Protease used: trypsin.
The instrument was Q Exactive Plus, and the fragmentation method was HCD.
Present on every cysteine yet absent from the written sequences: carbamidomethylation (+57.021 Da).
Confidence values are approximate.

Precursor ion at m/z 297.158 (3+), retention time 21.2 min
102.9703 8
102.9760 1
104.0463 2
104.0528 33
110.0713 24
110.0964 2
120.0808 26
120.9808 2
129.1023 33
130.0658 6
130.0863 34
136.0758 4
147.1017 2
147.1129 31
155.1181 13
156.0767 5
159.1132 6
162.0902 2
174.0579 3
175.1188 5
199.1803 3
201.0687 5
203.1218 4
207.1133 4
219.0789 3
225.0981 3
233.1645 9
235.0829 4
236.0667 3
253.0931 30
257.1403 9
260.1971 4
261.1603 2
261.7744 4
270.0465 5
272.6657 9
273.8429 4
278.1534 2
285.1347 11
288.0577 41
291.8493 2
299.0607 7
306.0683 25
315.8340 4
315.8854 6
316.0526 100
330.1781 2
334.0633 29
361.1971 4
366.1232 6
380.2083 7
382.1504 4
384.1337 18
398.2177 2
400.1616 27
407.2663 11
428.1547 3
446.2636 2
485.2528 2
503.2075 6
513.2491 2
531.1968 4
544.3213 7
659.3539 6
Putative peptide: VMDHFIK
Probability correct: 99%
Alternatives: none close
Chemical formula: C41H64N10O10S | Matched intensity: 39% | Observed mass: 888.452 Da
Interpreted peaks:
* 147.11 = y1
* 260.20 = y2
* 407.27 = y3
* 544.32 = y4
* 272.67 = y4^2
* 659.35 = y5
* 330.18 = y5^2
* 129.10 = y1-H2O
* 130.09 = y1-NH3
* 203.12 = a2
* 384.13 = internal-MDH
* 398.22 = internal-HFI
* 400.16 = internal-DHF
* 513.25 = internal-DHFI
* 104.05 = immonium M
* 110.07 = immonium H
* 120.08 = immonium F